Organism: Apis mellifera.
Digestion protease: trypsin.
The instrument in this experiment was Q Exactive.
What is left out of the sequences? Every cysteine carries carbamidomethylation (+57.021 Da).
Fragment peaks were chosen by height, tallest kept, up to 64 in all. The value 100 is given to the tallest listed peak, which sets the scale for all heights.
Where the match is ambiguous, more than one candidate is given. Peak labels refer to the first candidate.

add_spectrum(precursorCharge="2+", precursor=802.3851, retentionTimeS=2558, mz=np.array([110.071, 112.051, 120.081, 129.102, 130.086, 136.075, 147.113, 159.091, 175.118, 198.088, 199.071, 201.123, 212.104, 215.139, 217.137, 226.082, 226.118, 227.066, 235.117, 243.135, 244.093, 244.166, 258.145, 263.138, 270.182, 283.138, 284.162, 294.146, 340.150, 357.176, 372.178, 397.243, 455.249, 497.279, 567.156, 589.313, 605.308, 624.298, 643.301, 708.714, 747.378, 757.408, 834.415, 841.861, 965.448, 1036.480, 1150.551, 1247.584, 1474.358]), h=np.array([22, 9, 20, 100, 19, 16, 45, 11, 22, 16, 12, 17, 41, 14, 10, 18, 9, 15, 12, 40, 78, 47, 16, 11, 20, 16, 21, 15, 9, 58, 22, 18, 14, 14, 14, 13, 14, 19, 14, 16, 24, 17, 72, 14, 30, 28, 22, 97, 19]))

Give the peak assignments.
147.11  y1+
605.31  y5+
747.38  y7+
834.42  y8+
965.45  y9+
1036.48  y10+
1150.55  y11+
1247.58  y12+
624.30  y12++
244.09  b2+
357.18  b3+
129.10  y1-H2O+
130.09  y1-NH3+
226.08  b2-H2O+
227.07  b2-NH3+
340.15  b3-NH3+
212.10  internal PN
215.14  internal LT
243.14  internal EL
283.14  internal PNA

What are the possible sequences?
1. QDLPNAMSAAELTDK - 0.99

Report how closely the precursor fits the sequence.
The error is -0.2 ppm, given a calculated m/z of 802.3852.